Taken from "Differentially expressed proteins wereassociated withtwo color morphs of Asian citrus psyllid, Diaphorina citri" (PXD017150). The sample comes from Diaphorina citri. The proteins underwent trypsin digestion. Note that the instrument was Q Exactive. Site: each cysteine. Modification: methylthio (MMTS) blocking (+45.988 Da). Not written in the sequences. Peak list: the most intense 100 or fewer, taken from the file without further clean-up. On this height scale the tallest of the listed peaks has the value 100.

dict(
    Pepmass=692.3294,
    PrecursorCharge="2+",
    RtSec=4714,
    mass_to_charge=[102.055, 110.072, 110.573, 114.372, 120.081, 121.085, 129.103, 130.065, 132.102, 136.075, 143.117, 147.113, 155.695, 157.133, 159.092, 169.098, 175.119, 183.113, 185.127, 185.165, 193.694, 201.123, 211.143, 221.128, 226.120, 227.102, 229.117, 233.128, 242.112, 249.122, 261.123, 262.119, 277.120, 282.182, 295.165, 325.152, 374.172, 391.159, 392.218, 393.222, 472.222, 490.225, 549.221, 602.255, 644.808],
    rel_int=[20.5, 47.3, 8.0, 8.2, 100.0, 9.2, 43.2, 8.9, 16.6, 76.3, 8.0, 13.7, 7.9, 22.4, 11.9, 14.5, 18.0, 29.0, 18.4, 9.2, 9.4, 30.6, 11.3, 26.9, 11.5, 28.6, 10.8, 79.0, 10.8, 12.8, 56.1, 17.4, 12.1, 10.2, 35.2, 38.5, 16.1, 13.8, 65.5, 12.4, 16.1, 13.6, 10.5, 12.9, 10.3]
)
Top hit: EVNFEFPEPYL [very strong, 98%]
Modifications: none
Formula: C67H90N12O20
Theoretical neutral mass: 1382.6394 Da
Precursor error: +3.5 ppm
Share of listed intensity explained: 62%
Neutral mass: 1382.644 Da
Residues whose order the peaks leave open: E1-V2, N3-F4, E5-E8
What each peak is:
* 102.055 = a(1)
* 120.081 = imm. F
* 121.085 = imm. F isotope
* 132.102 = y(1)
* 136.075 = imm. Y
* 201.123 = a(2)
* 227.102 = int. PE
* 229.117 = b(2)
* 233.128 = int. PY-28
* 261.123 = int. PY
* 262.119 = int. NF
* 295.165 = y(2)
* 325.152 = b(3)-18
* 374.172 = int. EFP
* 391.159 = int. NFE
* 392.218 = y(3)
* 393.222 = y(3) isotope
* 472.222 = b(4)-18
* 490.225 = b(4)